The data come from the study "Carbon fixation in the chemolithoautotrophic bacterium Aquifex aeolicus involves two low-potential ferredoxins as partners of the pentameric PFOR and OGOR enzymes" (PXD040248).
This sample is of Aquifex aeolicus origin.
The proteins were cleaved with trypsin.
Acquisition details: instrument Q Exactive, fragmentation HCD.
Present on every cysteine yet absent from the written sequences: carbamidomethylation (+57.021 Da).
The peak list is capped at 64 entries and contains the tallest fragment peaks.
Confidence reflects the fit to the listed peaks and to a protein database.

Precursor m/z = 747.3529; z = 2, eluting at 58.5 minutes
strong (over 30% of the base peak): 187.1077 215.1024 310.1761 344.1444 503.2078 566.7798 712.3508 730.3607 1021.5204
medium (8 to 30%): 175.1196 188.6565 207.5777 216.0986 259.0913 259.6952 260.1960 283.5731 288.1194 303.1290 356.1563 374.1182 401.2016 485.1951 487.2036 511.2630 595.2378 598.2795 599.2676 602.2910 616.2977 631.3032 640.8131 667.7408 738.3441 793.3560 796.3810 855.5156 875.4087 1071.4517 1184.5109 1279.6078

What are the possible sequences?
DVEEPKEEDIYK
Assignment confidence: 99%

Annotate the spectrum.
y8: 1021.52
a2: 187.11
b2: 215.10
PKEEDI internal: 712.35
b3: 344.14
y2: 310.18
y9-18^2: 566.78
y8^2: 511.26
EEDI internal: 487.20
b9: 1071.45
PKEED internal: 599.27
y6: 796.38
EE internal: 259.09
y10-18^2: 631.30
y10: 1279.61
EED internal: 374.12
precursor-18^2: 738.34